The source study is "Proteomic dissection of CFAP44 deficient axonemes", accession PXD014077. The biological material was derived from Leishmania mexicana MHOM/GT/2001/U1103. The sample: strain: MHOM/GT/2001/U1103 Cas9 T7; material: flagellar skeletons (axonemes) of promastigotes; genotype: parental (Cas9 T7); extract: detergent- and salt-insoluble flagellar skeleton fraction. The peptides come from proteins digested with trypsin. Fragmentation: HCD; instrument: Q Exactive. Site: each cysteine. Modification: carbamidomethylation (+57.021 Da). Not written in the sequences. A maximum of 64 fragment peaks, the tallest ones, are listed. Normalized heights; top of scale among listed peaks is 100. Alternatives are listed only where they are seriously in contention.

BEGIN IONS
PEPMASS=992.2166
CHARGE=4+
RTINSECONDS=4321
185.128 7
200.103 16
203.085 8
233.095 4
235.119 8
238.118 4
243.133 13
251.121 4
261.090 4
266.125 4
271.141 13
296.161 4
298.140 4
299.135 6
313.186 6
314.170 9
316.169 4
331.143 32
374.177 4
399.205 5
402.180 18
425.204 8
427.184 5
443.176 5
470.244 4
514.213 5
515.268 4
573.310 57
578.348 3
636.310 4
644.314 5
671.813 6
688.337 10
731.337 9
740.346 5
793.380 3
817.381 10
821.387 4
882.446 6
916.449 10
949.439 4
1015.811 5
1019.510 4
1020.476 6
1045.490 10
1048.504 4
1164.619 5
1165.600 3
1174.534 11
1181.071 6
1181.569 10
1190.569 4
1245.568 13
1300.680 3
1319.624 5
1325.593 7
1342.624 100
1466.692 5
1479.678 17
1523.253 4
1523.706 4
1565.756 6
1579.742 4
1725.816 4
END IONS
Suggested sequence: MAQALEMFGPTEDALHQAGIEFVHPAEEVEDGNLNR (90%)
Modified residues: none
Molecular formula: C171H261N47O58S2
Mass error: +0.3 ppm
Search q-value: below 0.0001
Fragment assignments: int(AL) (185.13), int(AQ) (200.10), b2 (203.09), int(EM-CO) (233.10), int(HP) (235.12), int(LE) (243.13), int(EM) (261.09), int(HQ) (266.13), int(AQA) (271.14), int(ALE-H2O) (296.16), int(PAE) (298.14), int(QAL) (313.19), int(ALE) (314.17), b3 (331.14), int(LEM) (374.18), b4 (402.18), int(PAEE) (427.18), int(PTED) (443.18), int(PTEDA) (514.21), b5 (515.27), y5 (573.31), b6 (644.31), y12^2+ (671.81), y6 (688.34), y13-H2O^2+ (731.34), y13^2+ (740.35), y7 (817.38), y8 (916.45), y9 (1045.49), y19^2+ (1048.50), y10 (1174.53), y21^2+ (1181.07), y21^2+ isotope (1181.57), y11 (1245.57), y12-NH3 (1325.59), y12 (1342.62), y13 (1479.68), y15 (1725.82)